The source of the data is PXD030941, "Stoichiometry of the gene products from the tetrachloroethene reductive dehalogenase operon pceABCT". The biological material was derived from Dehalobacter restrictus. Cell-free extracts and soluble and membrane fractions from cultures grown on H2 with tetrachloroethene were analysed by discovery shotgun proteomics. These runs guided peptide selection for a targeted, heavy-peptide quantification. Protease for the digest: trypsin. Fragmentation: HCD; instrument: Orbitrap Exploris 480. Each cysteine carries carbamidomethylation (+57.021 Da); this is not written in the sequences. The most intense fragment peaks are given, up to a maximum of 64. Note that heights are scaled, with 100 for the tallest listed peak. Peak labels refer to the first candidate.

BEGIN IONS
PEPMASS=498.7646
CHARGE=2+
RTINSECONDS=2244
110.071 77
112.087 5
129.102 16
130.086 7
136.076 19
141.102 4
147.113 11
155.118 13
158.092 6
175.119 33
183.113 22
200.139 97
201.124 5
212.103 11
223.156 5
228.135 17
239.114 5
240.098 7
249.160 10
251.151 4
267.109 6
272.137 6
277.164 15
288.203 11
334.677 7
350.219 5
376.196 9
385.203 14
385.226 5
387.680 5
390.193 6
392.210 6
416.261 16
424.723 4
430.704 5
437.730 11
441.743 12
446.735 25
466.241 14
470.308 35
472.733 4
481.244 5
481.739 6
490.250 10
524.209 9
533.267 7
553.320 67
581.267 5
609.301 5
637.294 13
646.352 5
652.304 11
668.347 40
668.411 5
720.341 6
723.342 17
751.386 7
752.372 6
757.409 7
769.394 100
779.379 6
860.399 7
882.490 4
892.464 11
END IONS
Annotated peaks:
  769.394 y6
  200.139 a2
  110.071 Imm-H
  553.320 y4
  668.347 y5
  175.119 y1
  228.135 b2
  416.261 y3
  277.164 y4(2+)
  385.203 y6(2+)
  441.743 y7(2+)
  288.203 y2
  490.250 prec-17(2+)
  376.196 y6-18(2+)
  334.677 y5(2+)
  751.386 y6-18
  752.372 y6-17
  158.092 y1-17
  112.087 Imm-R-17
  581.267 b5
Assignment: NLTDHQLR - 99%
Modifications: none
Precursor error: -0.2 ppm
Organism: Dehalobacter restrictus
Order not shown by the fragments: none